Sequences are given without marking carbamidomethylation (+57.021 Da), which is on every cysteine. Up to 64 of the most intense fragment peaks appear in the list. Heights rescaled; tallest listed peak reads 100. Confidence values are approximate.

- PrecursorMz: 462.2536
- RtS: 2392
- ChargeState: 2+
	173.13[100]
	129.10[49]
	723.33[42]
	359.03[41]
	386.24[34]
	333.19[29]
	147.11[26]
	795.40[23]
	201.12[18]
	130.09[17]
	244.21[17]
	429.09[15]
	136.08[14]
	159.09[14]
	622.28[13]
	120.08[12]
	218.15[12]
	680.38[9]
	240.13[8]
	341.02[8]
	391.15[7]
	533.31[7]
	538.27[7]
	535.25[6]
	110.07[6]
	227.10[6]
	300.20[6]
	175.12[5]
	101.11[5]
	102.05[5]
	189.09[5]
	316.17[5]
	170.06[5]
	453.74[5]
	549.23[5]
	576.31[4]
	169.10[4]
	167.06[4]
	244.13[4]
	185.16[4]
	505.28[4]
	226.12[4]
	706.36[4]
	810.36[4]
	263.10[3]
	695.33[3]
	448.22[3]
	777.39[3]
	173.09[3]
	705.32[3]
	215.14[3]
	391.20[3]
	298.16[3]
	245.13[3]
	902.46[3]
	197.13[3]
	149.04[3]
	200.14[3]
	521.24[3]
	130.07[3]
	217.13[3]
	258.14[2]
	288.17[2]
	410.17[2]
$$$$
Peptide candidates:
1. KDFFPAAK - confident
Modifications: none
Chemical formula: C45H66N10O11
Monoisotopic mass: 922.4913 Da
Mass error: +1.5 ppm
Cleavages seen: 6 of 7
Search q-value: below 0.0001
Observed mass: 922.493 Da
Interpreted peaks: 129.10 is y1-H2O; 386.24 is y4; 147.11 is y1; 795.40 is y7; 201.12 is y2-NH3; 130.09 is y1-NH3; 120.08 is immonium F; 218.15 is y2; 680.38 is y6; 240.13 is internal-PAA; 533.31 is y5; 538.27 is b4; 227.10 is b2-NH3; 101.11 is a1; 316.17 is internal-FPA; 453.74 is precursor-NH3^2; 244.13 is b2; 226.12 is b2-H2O; 706.36 is b6; 777.39 is b7; 391.20 is b3; 200.14 is y2-H2O; 521.24 is b4-NH3; 410.17 is internal-DFF

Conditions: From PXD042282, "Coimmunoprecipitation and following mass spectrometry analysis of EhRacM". The sample comes from Entamoeba histolytica HM-1:IMSS. Sample conditions: strain: HM-1:IMSS; material: trophozoites; genotype: HA-EhRacM overexpression; treatment: DSP crosslinking; medium: BIS medium; extract: anti-HA co-immunoprecipitation eluate. Proteins were proteolysed with trypsin. These spectra were measured on Orbitrap Fusion Lumos.